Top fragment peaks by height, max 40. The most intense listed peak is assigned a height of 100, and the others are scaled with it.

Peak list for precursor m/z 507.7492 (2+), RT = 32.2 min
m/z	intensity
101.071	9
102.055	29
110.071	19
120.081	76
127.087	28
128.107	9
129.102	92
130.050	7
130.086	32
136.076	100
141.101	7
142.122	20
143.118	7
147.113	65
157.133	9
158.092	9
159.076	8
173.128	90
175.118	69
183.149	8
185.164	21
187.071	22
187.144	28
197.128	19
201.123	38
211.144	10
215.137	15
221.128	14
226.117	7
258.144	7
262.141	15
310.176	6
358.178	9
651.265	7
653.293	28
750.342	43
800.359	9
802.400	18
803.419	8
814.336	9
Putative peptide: LTFGGYNDK, secure
Modified residues: none; Formula: C46H67N11O15; Precursor error: +2.0 ppm; Intensity explained: 48%; Backbone bonds with an ion: 4 of 8; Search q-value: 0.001
Interpreted peaks:
147.11 y1
262.14 y2
653.29 y6
800.36 y7
215.14 b2
129.10 y1-H2O
130.09 y1-NH3
358.18 y3-H2O
197.13 b2-H2O
187.14 a2
120.08 imm(F)
136.08 imm(Y)

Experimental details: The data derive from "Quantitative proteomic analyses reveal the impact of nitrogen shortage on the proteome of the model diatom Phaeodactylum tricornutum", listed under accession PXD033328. The specimen is from Phaeodactylum tricornutum. Recorded for this sample: strain: Pt1 CCMP2561; material: cells; time: 7 days. For digestion, trypsin was used. The measurements used Q Exactive HF as the mass spectrometer and HCD for fragmentation.